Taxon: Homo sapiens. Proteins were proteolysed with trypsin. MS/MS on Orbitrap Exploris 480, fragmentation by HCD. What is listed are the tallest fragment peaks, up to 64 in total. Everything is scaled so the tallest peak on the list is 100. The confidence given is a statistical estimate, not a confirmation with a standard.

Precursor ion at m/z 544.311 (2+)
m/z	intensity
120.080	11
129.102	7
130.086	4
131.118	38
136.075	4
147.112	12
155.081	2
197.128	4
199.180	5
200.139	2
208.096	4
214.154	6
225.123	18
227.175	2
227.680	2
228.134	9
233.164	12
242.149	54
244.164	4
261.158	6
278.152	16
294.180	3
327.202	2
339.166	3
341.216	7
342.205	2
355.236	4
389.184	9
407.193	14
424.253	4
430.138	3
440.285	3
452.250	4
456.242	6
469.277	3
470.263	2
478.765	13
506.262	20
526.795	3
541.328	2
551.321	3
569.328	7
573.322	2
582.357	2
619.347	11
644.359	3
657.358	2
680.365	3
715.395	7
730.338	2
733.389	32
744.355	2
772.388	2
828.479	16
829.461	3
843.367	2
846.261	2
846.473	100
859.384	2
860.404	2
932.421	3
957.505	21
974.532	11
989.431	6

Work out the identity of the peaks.
| m/z | ion |
|---|---|
| 129.102 | y1-H2O |
| 130.086 | y1-NH3 |
| 147.112 | y1 |
| 200.139 | int LN-CO |
| 214.154 | a2 |
| 225.123 | b2-NH3 |
| 228.134 | int LN |
| 242.149 | b2 |
| 278.152 | y2 |
| 327.202 | int NIV |
| 341.216 | int LNI |
| 355.236 | b3 |
| 389.184 | y3-H2O |
| 407.193 | y3 |
| 440.285 | int LNIV |
| 452.250 | b4-NH3 |
| 456.242 | int NIVE |
| 469.277 | b4 |
| 478.765 | y8-H2O^2 |
| 506.262 | y4 |
| 582.357 | b5 |
| 619.347 | y5 |
| 733.389 | y6 |
| 846.473 | y7 |
| 957.505 | y8-NH3 |
| 974.532 | y8 |

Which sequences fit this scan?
{"LQLNIVEMK": "99%"}